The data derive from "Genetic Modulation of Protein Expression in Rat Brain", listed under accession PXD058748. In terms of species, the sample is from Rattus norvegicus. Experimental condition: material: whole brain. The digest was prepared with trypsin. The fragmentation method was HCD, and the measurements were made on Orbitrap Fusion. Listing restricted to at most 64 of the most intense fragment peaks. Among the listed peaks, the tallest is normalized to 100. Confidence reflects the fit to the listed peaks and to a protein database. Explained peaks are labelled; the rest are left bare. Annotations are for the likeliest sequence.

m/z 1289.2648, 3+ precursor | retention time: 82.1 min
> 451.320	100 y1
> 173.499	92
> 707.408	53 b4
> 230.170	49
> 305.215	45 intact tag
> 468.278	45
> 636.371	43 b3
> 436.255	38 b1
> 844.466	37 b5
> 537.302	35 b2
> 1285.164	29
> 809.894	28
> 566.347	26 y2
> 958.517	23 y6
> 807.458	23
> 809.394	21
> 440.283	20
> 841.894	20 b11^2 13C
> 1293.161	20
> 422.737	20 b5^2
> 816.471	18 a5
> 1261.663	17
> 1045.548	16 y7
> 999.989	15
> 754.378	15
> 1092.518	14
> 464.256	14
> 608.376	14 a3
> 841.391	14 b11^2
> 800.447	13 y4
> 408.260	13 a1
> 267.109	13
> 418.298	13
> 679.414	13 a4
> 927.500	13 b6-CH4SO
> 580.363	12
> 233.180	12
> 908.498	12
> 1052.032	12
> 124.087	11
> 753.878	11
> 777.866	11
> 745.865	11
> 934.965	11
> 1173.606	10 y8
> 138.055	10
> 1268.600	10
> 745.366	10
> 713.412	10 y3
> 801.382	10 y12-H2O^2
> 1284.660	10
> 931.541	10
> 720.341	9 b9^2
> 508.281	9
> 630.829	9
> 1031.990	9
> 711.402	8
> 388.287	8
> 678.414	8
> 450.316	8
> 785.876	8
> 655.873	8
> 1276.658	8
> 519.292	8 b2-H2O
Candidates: {"(+304.21)-MTVAHM(+15.99)WFDNQIHEADTTEDQSGTSFDK(+304.21)": 0.98}
Chemical formula: C154[13C]14H251N39[15N]4O57S2
Calculated monoisotopic mass: 3864.7856 Da
Precursor error: -3.4 ppm
Explained intensity: 48%
Bonds covered: 14 of 27
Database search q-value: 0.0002
Protein match: Sodium/potassium-transporting ATPase subunit alpha-3 (Atp1a3, P06687)
Location: 376-403